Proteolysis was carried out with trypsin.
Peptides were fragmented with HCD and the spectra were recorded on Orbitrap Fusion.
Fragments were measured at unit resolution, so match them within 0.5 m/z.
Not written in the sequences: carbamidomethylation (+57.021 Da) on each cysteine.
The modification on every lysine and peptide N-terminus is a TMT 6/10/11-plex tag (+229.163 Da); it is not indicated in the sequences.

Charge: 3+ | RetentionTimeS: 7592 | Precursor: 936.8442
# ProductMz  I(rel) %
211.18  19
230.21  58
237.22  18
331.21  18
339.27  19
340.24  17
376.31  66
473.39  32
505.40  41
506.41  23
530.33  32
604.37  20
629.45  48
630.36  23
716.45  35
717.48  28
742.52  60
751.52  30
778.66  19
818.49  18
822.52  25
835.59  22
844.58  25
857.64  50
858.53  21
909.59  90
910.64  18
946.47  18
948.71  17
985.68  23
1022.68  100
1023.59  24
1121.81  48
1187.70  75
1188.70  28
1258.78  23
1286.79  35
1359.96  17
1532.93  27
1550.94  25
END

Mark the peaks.
376.31 -> y1 +K | 505.40 -> y2 +E | 604.37 -> y3 +V | 751.52 -> y4 +F | 822.52 -> y5 +A | 909.59 -> y6 +S | 1022.68 -> y7 +L | 1121.81 -> y8 +V | 1258.78 -> y9 +H | 1359.96 -> y10 +T | 331.21 -> b1 +T | 230.21 -> b2²⁺ +Q | 530.33 -> b3 +A | 629.45 -> b4 +V | 742.52 -> b5 +L | 857.64 -> b6 +D | 985.68 -> b7 +Q | 1187.70 -> b9 +SD | 1286.79 -> b10 +V | 1550.94 -> b12 +YT | 844.58 -> b13²⁺ +H | 716.45 -> b11-H2O²⁺ | 1532.93 -> b12-H2O | 835.59 -> b13-H2O²⁺ | 630.36 -> b4 isotope | 858.53 -> b6 isotope | 910.64 -> y6 isotope | 1023.59 -> y7 isotope | 1188.70 -> b9 isotope

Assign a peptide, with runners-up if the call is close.
TQAVLDQSDVYTHVLSAFVEK [0.99]